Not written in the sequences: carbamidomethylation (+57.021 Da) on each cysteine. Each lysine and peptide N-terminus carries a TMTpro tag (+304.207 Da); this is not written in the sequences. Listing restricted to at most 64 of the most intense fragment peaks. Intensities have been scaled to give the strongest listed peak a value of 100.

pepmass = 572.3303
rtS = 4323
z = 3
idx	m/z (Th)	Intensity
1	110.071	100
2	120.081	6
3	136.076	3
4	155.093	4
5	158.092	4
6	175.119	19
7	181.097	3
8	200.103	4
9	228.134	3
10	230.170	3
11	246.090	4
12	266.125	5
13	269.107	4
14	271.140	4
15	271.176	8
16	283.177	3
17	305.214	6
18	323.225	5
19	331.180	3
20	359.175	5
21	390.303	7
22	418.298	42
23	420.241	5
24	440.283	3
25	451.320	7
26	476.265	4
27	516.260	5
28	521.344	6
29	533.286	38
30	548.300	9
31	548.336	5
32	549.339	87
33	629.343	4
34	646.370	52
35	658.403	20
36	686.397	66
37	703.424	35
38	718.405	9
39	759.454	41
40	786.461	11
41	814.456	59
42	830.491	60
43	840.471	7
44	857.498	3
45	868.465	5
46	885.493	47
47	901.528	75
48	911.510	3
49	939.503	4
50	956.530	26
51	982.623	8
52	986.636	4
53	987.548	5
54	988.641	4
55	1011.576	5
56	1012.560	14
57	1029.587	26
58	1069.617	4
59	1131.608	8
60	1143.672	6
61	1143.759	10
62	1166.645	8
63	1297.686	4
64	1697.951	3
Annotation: 175.119 [y1], 476.265 [y4], 533.286 [y5], 646.370 [y6], 759.454 [y7], 830.491 [y8], 901.528 [y9], 1029.587 [y10], 1166.645 [y11], 1297.686 [y12], 418.298 [b1], 549.339 [b2], 686.397 [b3], 814.456 [b4], 885.493 [b5], 956.530 [b6], 1069.617 [b7], 158.092 [y1-NH3], 271.176 [y2-NH3], 516.260 [y5-NH3], 629.343 [y6-NH3], 1012.560 [y10-NH3], 868.465 [b5-NH3], 939.503 [b6-NH3], 390.303 [a1], 521.344 [a2], 658.403 [a3], 786.461 [a4], 857.498 [a5], 200.103 [internal-QA], 228.134 [internal-LGG], 246.090 [internal-GGM], 266.125 [internal-HQ], 269.107 [internal-MH], 271.140 [internal-QAA], 359.175 [internal-LGGM], 110.071 [immonium H], 305.214 [tag ion]
Sequences that fit:
* LMHQAALLGGMIR (99%)
PTMs: only the fixed ones; Molecular formula: C69[13C]7H132N20[15N]2O18S2; Theoretical neutral mass: 1713.9707 Da; Precursor mass error: -0.9 ppm; Intensity explained: 84%; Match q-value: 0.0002; Source protein: Thioredoxin reductase 2, mitochondrial (Txnrd2, Q9Z0J5); Location: 98-110

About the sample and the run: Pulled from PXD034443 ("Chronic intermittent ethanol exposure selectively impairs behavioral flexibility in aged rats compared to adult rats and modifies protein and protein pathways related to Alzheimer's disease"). Species sampled: Rattus norvegicus. Sample conditions: material: hippocampus; time: young adult (8 weeks old at start); tmt mix: ethanol gavage and water gavage rats; fraction: 24. The digestion used trypsin. Measured on Q Exactive HF.